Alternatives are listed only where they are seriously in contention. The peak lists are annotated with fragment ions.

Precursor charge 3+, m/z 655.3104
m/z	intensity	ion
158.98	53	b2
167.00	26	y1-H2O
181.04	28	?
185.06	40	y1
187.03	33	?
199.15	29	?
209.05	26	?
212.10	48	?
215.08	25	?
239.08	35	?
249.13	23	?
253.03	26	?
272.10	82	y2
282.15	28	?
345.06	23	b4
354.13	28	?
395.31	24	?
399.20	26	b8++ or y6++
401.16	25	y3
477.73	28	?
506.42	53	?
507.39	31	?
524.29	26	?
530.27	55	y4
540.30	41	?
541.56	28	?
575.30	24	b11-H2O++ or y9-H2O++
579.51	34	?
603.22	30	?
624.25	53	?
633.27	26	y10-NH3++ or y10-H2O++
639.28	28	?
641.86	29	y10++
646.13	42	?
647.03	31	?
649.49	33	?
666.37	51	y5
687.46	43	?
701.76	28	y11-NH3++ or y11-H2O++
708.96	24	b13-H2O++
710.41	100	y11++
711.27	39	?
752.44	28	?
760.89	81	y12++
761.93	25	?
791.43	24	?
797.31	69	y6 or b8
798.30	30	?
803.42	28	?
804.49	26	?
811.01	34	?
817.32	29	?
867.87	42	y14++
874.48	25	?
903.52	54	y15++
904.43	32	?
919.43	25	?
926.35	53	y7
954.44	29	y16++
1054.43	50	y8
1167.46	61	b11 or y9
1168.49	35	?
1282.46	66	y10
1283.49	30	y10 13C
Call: GTADVTHDLQEMK[+8.0142]EESR[+10.0083], 99%
Elemental formula: C66[13C]12H128N18[15N]6O32S; Matched intensity: 48%; Protein match: Solute carrier family 2, facilitated glucose transporter member 1 (SLC2A1, P11166); Location: 233-249; Taxon: Homo sapiens; Precursor neutral mass: 1962.909 Da; Residues the ladder does not order: D8-L9, E11-M12

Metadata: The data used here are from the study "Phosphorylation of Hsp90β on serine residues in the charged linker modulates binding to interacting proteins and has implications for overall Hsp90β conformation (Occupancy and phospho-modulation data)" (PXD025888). The sample was prepared from Homo sapiens. The mass spectrometer used for acquisition was Orbitrap Fusion. Fragment tolerance: 0.5 m/z.